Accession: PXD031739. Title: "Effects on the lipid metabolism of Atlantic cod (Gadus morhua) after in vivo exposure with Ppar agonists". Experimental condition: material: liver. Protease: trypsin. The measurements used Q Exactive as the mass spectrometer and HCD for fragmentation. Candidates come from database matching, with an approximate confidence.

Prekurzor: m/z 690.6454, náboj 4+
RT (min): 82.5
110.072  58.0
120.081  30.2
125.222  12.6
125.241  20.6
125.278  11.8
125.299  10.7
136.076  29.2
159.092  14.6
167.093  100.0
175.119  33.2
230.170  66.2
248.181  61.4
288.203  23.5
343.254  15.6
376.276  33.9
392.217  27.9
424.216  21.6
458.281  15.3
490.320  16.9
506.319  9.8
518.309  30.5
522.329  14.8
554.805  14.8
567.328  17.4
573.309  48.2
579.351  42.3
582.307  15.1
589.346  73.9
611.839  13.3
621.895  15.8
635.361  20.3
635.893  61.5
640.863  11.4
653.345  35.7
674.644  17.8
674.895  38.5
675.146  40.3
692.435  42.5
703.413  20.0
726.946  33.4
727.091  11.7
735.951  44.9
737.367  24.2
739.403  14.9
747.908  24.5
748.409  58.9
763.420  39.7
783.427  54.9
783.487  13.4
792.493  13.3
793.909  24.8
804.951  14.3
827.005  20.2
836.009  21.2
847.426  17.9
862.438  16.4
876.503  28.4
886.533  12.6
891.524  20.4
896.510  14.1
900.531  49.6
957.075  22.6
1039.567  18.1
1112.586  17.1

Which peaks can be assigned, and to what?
[(589.346, "y5-CH4SO"), (230.170, "tag ion"), (635.893, "b8++"), (110.072, "Imm-H"), (783.427, "y6-CH4SO"), (900.531, "b13++"), (573.309, "b3"), (735.951, "b10++"), (692.435, "b9++"), (579.351, "b7++"), (675.146, "precursor-CH4SO++++ iso2"), (674.895, "precursor-CH4SO++++ iso1"), (653.345, "y5"), (726.946, "b10-H2O++"), (175.119, "y1"), (518.309, "y4-CH4SO"), (120.081, "Imm-F"), (392.217, "y6-CH4SO++"), (288.203, "y2"), (957.075, "b14++"), (424.216, "y6++"), (836.009, "b12++"), (891.524, "b13-H2O++"), (827.005, "b12-H2O++"), (847.426, "y6"), (674.644, "precursor-CH4SO++++"), (1112.586, "y9-CH4SO"), (343.254, "b1"), (458.281, "b2"), (582.307, "y4"), (522.329, "b5++"), (896.510, "y7-CH4SO"), (783.487, "b11-H2O++"), (792.493, "b11++")]

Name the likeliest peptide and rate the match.
(+229.16)-IDDLK(+229.16)GGLLSLSELH(+57.02)AFM(+15.99)LR (90%)